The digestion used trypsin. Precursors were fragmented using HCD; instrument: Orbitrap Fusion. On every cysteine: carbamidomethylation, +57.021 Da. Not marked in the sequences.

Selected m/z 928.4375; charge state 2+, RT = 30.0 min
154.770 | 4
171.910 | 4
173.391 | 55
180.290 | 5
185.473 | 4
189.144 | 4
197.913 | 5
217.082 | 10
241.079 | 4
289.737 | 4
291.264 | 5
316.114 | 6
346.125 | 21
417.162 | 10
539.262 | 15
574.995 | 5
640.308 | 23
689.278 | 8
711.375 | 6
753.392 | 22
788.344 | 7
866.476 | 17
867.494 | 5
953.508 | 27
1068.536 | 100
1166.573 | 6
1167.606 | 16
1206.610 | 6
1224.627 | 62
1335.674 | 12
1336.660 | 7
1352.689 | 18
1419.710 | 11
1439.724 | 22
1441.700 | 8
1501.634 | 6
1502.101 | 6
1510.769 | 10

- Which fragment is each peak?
  - y4, 539.26
- y5 +T, 640.31
- y6 +L, 753.39
- y7 +I, 866.48
- y8 +S, 953.51
- y9 +N[+0.9840], 1068.54
- y10 +V, 1167.61
- y11 +G, 1224.63
- y12 +Q, 1352.69
- y13 +S, 1439.72
- y14 +A, 1510.77
- b2 +TD, 217.08
- b3 +E, 346.13
- b4 +A, 417.16
- b7 +SQG, 689.28
- b8 +V, 788.34
- y11-H2O, 1206.61
- y12-NH3, 1335.67
- int(DEA), 316.11

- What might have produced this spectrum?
  * TDEASQGVN[+0.9840]SILTSYNR, 99%

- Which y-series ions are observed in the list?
  y4, y5, y6, y7, y8, y9, y10, y11, y12, y13 and y14.

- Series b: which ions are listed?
  b2, b3, b4, b7 and b8.

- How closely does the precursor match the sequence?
  Computed m/z 928.4371, giving +0.5 ppm error.

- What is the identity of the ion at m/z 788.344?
  mz=788.344; ion=b8; description=the first 8 residues (TDEASQGV), charge 1+